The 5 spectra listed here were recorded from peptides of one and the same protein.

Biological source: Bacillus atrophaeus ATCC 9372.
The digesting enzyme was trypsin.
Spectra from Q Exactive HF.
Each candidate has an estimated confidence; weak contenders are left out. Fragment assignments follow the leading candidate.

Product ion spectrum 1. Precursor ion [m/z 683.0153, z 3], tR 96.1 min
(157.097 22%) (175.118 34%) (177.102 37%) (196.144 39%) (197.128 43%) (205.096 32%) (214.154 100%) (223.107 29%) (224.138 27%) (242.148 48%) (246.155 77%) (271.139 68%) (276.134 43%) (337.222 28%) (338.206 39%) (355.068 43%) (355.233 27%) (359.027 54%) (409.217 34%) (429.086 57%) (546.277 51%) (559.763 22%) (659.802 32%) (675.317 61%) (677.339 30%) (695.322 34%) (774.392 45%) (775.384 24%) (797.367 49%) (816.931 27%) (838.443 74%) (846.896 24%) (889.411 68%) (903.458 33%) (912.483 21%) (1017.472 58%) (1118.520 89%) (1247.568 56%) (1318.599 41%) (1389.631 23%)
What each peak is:
y1 +R: 175.12
y2 +A: 246.16
y3 +Y: 409.22
y4 +H: 546.28
y5 +E: 675.32
y6 +V: 774.39
y7 +D: 889.41
y8 +Q: 1017.47
y9 +T: 1118.52
y9++: 559.76
y10 +E: 1247.57
y11 +A: 1318.60
y11++: 659.80
y12 +A: 1389.63
y12++: 695.32
y14++ +GF: 797.37
y15++ +V: 846.90
b2 +QI: 242.15
b3 +L: 355.23
b2-H2O: 224.14
b3-H2O: 337.22
b3-NH3: 338.21
b9-NH3: 912.48
a2: 214.15
p-NH3+++: 677.34
VG internal: 157.10
GF-CO internal: 177.10
GF internal: 205.10
GFA internal: 276.13
Proposed peptide: QILVGFAAETQDVEHYAR (0.99)

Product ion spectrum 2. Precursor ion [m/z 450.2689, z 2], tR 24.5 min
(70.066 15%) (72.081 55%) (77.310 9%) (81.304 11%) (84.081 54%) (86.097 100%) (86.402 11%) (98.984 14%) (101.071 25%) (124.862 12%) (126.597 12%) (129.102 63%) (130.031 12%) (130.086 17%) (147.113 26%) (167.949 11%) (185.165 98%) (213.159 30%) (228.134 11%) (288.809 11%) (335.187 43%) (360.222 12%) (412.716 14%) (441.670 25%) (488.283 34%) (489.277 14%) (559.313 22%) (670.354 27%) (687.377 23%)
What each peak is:
y1 +K: 147.11
y3 +NV: 360.22
y5 +GA: 488.28
y6 +A: 559.31
y7 +Q: 687.38
b2 +LV: 213.16
y1-H2O: 129.10
y1-NH3: 130.09
y7-NH3: 670.35
a2: 185.17
VQ internal: 228.13
immonium V: 72.08
immonium K-NH3: 84.08
immonium L/I: 86.10
immonium Q: 101.07
Proposed peptide: LVQAGANVK (0.99)

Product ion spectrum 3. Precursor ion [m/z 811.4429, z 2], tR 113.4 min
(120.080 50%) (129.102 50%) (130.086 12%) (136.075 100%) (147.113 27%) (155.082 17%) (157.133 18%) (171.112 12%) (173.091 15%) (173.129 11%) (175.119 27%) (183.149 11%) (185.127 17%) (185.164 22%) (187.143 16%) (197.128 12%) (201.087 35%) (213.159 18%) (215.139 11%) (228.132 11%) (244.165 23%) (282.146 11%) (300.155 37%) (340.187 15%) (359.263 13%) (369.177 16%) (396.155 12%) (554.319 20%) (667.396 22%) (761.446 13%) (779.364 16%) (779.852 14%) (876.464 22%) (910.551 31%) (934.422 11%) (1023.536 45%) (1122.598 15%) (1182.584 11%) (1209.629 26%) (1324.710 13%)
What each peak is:
y1 +K: 147.11
y3 +VI: 359.26
y7: 761.45
y8 +D: 876.46
y9 +F: 1023.54
y10 +V: 1122.60
y11 +S: 1209.63
b2 +EA: 201.09
b3 +V: 300.16
y1-H2O: 129.10
y1-NH3: 130.09
b3-H2O: 282.15
a2: 173.09
immonium F: 120.08
Proposed peptide: EAVLSVFDSSDIVIK (0.90)

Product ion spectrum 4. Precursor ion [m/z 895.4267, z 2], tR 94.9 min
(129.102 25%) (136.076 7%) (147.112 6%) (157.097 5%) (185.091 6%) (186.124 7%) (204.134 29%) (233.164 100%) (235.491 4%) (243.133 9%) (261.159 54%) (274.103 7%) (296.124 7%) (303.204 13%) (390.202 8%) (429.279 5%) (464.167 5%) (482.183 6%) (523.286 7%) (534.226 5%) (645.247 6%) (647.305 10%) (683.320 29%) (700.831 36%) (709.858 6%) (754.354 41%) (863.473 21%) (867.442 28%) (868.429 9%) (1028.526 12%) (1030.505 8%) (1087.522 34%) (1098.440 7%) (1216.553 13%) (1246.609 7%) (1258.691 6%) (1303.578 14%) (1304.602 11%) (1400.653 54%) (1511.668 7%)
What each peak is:
y1 +K: 147.11
y2 +G: 204.13
y3 +V: 303.20
y5 +GY: 523.29
y6 +C[Carbamidomethyl]: 683.32
y7 +A: 754.35
y8 +L: 867.44
y9 +Y: 1030.51
y10 +G: 1087.52
y11 +E: 1216.55
y13 +PS: 1400.65
y13++: 700.83
b2 +FI: 261.16
b3 +E: 390.20
y1-H2O: 129.10
y2-H2O: 186.12
y14-H2O: 1511.67
a2: 233.16
VG internal: 157.10
PS internal: 185.09
IE internal: 243.13
SEG internal: 274.10
PSEGYL internal: 647.31
immonium Y: 136.08
Proposed peptide: FIEPSEGYLAC[Carbamidomethyl]GYVGK (0.99)

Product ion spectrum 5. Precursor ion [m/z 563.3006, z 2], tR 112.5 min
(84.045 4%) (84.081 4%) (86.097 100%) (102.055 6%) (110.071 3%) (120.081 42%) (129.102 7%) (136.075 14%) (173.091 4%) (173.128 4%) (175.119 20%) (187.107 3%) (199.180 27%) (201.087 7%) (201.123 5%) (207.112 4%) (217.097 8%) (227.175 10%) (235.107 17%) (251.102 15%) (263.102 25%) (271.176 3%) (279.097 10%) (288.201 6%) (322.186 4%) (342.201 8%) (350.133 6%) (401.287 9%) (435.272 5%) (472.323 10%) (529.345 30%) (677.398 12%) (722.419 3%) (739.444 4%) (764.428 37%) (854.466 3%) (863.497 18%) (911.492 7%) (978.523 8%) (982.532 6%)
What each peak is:
y1 +R: 175.12
y2 +F: 322.19
y3 +I: 435.27
y5 +LE: 677.40
y6 +S: 764.43
y7 +V: 863.50
y8 +D: 978.52
b2 +FD: 263.10
a2: 235.11
SL-CO internal: 173.13
VS internal: 187.11
SL internal: 201.12
immonium E-H2O: 84.05
immonium L/I: 86.10
immonium E: 102.06
immonium F: 120.08
Proposed peptide: FDVSLEIFR (0.99)

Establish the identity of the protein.
Coenzyme A biosynthesis bifunctional protein CoaBC (coaBC, A0ABN3Z8F5).

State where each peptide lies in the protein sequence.
LVQAGANVK (27-35), FIEPSEGYLACGYVGK (147-162), EAVLSVFDSSDIVIK (261-275), QILVGFAAETQDVEHYAR (320-337), FDVSLEIFR (385-393).

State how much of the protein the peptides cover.
In residues: 67 of 406, or 17%.